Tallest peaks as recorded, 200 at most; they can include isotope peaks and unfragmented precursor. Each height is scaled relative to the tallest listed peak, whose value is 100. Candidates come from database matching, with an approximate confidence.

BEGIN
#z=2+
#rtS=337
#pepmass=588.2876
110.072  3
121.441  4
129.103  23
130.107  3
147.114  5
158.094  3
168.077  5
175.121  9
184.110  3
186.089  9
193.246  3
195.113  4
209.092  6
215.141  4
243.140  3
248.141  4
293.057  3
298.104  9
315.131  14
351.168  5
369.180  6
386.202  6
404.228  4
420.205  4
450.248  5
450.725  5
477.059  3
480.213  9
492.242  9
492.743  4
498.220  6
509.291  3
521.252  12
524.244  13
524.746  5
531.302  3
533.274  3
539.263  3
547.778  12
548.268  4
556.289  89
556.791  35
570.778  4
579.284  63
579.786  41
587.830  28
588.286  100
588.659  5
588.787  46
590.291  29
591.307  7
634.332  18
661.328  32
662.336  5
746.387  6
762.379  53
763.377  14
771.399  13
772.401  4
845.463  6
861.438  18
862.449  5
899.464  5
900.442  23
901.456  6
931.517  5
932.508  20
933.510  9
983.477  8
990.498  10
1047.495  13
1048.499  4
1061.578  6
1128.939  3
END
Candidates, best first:
1. QGEVTAGEQTR (confidence 0.99)
Formula: C46H78N16O20; Cleavages seen: 9 of 10; Protein match: ATP-dependent helicase/nuclease subunit A (addA, A0A8S0XXK1); Residues: 1120-1130
Assigned peaks: 158.094 (a2), 168.077 (b2-H2O), 175.121 (y1), 186.089 (b2), 298.104 (b3-NH3), 315.131 (b3), 404.228 (y3), 498.220 (b5-NH3), 533.274 (y4), 579.284 (parent-H2O^2+), 579.786 (parent-H2O^2+ M+1), 588.286 (parent^2+), 588.787 (parent^2+ M+1), 590.291 (y5), 661.328 (y6), 662.336 (y6 M+1), 762.379 (y7), 763.377 (y7 M+1), 861.438 (y8), 862.449 (y8 M+1), 990.498 (y9), 1047.495 (y10), 1048.499 (y10 M+1)

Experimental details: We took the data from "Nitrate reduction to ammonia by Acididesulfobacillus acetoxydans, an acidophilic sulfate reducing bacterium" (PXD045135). Sample source (organism): Acididesulfobacillus acetoxydans. Experimental condition: strain: DSM 29876; material: cells; medium: anoxic basal medium with glycerol and yeast extract; time: mid-exponential phase; treatment: sulfate as electron acceptor (20 mM sulfate). The proteins underwent trypsin digestion. Fragmentation: HCD; instrument: Orbitrap Exploris 480.